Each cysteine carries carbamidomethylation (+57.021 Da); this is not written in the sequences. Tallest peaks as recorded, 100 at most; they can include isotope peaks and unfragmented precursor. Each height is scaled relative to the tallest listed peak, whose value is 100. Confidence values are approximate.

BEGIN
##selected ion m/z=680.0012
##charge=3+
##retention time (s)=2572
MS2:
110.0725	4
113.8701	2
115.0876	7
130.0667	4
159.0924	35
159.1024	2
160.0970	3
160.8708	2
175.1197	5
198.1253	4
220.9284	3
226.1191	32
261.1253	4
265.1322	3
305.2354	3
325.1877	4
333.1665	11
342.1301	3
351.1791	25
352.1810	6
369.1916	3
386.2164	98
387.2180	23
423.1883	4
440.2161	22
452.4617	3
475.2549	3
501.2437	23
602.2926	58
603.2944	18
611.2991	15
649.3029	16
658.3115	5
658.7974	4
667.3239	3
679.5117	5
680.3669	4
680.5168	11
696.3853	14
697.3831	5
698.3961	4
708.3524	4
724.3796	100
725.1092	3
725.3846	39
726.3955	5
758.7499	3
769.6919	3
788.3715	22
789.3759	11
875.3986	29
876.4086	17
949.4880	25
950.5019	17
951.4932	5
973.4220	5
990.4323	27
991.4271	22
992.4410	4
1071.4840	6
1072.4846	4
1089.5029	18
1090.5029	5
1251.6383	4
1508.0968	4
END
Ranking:
- NVHPYIPQVDSWTDPNR (99%)
Modified residues: none | Elemental formula: C91H132N26O28 | Intensity explained: 85% | Species: Homo sapiens | Order not shown by the fragments: N1-H3, P4-Y5, P7-Q8, P15-N16
Peak identities: 110.0725 immonium H; 159.0924 immonium W; 160.0970 immonium W isotope; 175.1197 y1; 198.1253 PQ-28 internal; 226.1191 PQ internal; 261.1253 PY internal; 325.1877 PQV internal; 333.1665 b3-18; 351.1791 b3; 352.1810 b3 isotope; 369.1916 y3-17; 386.2164 y3; 387.2180 y3 isotope; 440.2161 PQVD internal; 475.2549 b8^2+; 501.2437 y4; 602.2926 y5; 603.2944 y5 isotope; 611.2991 b5; 649.3029 y11-17^2+; 696.3853 a6; 697.3831 a6 isotope; 724.3796 b6; 725.3846 b6 isotope; 788.3715 y6; 789.3759 y6 isotope; 875.3986 y7; 876.4086 y7 isotope; 949.4880 b8; 990.4323 y8; 991.4271 y8 isotope; 1071.4840 y9-18; 1072.4846 y9-18 isotope; 1089.5029 y9; 1090.5029 y9 isotope

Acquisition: The biological material was derived from Homo sapiens. The peptide ions were fragmented by HCD.